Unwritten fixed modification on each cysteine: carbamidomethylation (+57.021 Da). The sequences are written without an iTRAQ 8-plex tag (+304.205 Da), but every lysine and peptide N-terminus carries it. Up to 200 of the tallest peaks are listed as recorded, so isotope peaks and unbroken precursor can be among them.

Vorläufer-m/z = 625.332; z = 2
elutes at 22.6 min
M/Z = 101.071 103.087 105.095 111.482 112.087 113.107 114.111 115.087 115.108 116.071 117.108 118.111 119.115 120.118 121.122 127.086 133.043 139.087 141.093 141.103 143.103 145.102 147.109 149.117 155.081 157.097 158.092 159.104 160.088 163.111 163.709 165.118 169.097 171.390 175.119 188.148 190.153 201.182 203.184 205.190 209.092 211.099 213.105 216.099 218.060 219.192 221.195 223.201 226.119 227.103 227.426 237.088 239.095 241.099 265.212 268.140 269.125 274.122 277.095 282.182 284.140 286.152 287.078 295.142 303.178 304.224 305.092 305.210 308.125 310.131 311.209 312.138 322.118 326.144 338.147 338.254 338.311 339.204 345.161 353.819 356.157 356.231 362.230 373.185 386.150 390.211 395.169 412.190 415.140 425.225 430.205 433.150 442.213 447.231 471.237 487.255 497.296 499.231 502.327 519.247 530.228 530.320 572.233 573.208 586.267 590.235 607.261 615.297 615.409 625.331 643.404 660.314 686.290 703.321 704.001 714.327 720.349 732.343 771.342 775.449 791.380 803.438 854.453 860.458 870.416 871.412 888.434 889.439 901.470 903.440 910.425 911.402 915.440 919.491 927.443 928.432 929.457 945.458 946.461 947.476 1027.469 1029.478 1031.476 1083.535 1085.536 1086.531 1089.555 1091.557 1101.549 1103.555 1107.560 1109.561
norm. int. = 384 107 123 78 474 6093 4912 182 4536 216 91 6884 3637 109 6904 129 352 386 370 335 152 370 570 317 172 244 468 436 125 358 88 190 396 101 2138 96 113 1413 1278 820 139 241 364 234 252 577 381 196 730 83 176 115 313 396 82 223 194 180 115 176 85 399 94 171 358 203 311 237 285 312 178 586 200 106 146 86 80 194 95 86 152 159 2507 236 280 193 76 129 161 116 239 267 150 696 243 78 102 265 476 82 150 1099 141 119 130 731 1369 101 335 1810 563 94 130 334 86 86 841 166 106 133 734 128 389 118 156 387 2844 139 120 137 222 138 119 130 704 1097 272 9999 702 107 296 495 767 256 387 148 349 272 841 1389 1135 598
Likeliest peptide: GPALCGSQR (near certain)
Formula: C44[13C]7H88N17[15N]O16S
Monoisotopic mass: 1248.6552 Da
Explained intensity: 58%
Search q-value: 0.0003
Precursor neutral mass: 1248.649 Da
Fragment ions:
- Q immonium, 101.071
- R-NH3 immonium, 112.087
- reporter ion, 113.107
- reporter ion, 114.111
- reporter ion, 115.108
- reporter ion, 117.108
- reporter ion, 118.111
- reporter ion, 119.115
- reporter ion, 120.118
- reporter ion, 121.122
- C(cam) immonium, 133.043
- y1-NH3, 158.092
- y1, 175.119
- int. PAL, 282.182
- y2-NH3, 286.152
- int. CGS-H2O, 287.078
- y2, 303.178
- int. CGS, 305.092
- cleaved tag, 305.210
- int. ALC, 345.161
- b1, 362.230
- y3-NH3, 373.185
- y3, 390.211
- y4-NH3, 430.205
- int. CGSQ, 433.150
- int. PALC, 442.213
- y4, 447.231
- int. PALCG, 499.231
- a3, 502.327
- b3, 530.320
- int. PALCGS, 586.267
- y5-NH3, 590.235
- y5, 607.261
- a4, 615.409
- parent^2+, 625.331
- b4, 643.404
- y6-NH3, 703.321
- y6, 720.349
- y7, 791.380
- b5, 803.438
- b6, 860.458
- y8-H2O, 870.416
- y8-NH3, 871.412
- y8, 888.434
- y8 isotope, 889.439

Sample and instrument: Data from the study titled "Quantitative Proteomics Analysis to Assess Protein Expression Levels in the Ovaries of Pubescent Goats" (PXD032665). The sample analysed here came from Capra hircus. Conditions of this sample: strain: Anhui white goat; material: ovary; itraq mix: prepubertal and pubertal ovaries. The digest was prepared with trypsin. What were the spectra measured on? Q Exactive HF.